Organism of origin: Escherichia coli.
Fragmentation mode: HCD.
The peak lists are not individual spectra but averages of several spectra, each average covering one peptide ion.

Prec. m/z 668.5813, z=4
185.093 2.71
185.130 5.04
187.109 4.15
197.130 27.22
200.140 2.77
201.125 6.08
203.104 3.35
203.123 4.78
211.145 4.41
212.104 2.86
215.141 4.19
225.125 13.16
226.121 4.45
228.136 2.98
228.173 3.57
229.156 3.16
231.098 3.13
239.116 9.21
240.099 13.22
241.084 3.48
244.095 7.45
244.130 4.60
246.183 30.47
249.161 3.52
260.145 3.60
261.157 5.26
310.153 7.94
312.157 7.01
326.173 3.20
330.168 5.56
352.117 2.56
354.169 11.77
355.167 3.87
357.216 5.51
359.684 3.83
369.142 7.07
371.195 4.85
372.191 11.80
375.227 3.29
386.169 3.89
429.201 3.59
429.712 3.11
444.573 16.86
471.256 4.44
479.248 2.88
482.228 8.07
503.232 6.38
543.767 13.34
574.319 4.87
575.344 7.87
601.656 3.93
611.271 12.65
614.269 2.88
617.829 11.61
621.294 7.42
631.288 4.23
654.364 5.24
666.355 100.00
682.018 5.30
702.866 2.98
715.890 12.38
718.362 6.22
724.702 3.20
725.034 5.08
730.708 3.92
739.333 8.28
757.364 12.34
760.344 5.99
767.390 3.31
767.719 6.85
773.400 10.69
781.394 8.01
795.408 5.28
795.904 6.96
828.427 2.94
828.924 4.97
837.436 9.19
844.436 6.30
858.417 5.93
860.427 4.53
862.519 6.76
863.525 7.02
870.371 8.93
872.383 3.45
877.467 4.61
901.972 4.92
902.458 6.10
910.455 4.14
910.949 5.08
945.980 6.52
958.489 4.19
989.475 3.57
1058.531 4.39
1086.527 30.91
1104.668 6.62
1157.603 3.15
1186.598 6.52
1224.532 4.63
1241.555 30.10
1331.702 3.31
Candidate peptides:
- Q(-17.03)LEQEQMKQDVPSFRPGDTVEVK, high
PTMs: cyclisation to pyroglutamate on Q1
Elemental formula: C115H183N31O40S
Calculated monoisotopic mass: 2670.2959 Da
Share of listed intensity explained: 55%
Organism: Escherichia coli
Order taken from the database: Q1-L2, S13-D18, T19-V20, V22-K23
Annotation: 185.093 [internal PS], 197.130 [a2], 201.125 [internal TV], 225.125 [b2], 228.173 [y2-H2O], 229.156 [y2-NH3], 244.095 [internal QD], 246.183 [y2], 260.145 [internal MK], 312.157 [internal DVP], 326.173 [a3], 330.168 [internal TVE], 354.169 [b3], 355.167 [b3 M+1], 357.216 [y3-H2O], 371.195 [internal LEQ], 372.191 [internal KQD], 375.227 [y3], 386.169 [internal QEQ], 444.573 [y12+++], 471.256 [internal KQDV], 482.228 [b4], 503.232 [internal MKQD], 575.344 [y5], 611.271 [b5], 617.829 [y11++], 666.355 [y12++], 715.890 [y13++], 730.708 [y19+++], 739.333 [b6], 773.400 [y14++], 828.427 [y15-H2O++], 828.924 [y15-NH3++], 837.436 [y15++], 870.371 [b7], 958.489 [y17-NH3++], 1224.532 [b10-NH3], 1241.555 [b10], 1331.702 [y12]